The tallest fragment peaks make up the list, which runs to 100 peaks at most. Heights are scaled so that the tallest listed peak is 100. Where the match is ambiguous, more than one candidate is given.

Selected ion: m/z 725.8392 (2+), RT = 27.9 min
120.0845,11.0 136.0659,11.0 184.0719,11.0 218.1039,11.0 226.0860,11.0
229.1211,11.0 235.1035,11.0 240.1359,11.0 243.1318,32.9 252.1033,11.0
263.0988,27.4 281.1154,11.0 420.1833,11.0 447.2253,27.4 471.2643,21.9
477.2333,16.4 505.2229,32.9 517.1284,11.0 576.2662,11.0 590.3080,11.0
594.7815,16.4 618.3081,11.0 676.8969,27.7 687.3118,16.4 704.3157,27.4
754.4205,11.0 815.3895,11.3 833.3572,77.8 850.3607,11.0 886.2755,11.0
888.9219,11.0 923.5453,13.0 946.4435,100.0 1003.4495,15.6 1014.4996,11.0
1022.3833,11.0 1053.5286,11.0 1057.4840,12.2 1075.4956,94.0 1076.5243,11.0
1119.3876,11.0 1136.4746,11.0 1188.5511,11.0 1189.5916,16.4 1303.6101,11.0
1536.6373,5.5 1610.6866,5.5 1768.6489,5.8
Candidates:
1. FDIQ(+0.98)LEQENADK - very high, 98%
Formula: C62H95N15O25; Calculated mass: 1449.6624 Da; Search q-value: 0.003; Order taken from the database: N9-K12
Identified fragments:
- a2, 235.1035
- internal IQ(+0.98), 243.1318
- b2, 263.0988
- y4, 447.2253
- a4, 477.2333
- b4, 505.2229
- y5, 576.2662
- y10++, 594.7815
- b5, 618.3081
- y6, 704.3157
- y7, 833.3572
- y8, 946.4435
- y9-H2O, 1057.4840
- y9, 1075.4956
- y10, 1188.5511
- y11, 1303.6101

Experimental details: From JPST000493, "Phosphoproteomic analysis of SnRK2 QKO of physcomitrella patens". Enzyme used for proteolysis: trypsin. The peptides were measured on TripleTOF 5600.